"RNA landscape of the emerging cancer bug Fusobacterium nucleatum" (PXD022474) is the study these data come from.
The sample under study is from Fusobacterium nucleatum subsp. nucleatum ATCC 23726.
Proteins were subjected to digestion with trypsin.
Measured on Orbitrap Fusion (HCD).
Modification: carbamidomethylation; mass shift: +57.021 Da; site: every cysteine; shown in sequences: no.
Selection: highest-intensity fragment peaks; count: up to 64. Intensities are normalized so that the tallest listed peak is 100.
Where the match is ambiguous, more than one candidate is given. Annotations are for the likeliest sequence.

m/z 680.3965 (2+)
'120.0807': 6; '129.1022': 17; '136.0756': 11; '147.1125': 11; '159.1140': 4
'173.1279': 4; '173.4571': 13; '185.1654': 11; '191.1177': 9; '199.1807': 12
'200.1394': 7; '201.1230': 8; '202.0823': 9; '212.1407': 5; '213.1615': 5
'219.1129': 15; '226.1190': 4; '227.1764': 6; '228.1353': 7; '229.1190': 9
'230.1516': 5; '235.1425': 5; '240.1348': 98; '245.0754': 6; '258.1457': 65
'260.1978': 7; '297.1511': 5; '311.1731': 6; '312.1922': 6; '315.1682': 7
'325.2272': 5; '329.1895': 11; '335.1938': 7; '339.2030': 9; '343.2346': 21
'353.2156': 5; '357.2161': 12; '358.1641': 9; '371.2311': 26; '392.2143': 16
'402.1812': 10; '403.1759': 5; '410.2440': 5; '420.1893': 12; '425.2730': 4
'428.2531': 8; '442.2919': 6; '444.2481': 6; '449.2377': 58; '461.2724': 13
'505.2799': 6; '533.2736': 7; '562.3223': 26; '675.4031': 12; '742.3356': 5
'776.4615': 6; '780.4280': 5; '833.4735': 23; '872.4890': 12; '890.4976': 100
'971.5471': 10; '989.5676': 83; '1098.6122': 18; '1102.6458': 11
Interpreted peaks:
147.1125 y1
335.1938 y3
392.2143 y4
449.2377 y5
562.3223 y6
675.4031 y7
776.4615 y8
833.4735 y9
890.4976 y10
989.5676 y11
1102.6458 y12
258.1457 b3
371.2311 b4
129.1022 y1-H2O
872.4890 y10-H2O
971.5471 y11-H2O
240.1348 b3-H2O
353.2156 b4-H2O
230.1516 a3
343.2346 a4
173.1279 internal SL-CO
185.1654 internal IV-CO
199.1807 internal LI-CO
201.1230 internal SL
202.0823 internal GGS
213.1615 internal IV
227.1764 internal LI
228.1353 internal IGG
315.1682 internal VGGT
Possible sequences:
  GSLIVGGTLIGGSTK (confidence 0.99)
Precursor mass error: +1.1 ppm
Intensity explained: 71%
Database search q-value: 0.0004
Source protein: Putative UDP-3-O-[3-hydroxymyristoyl] glucosamine N-acyltransferase (lpxD2, D5RFG9)
Protein positions: 235-249
Neutral mass: 1358.778 Da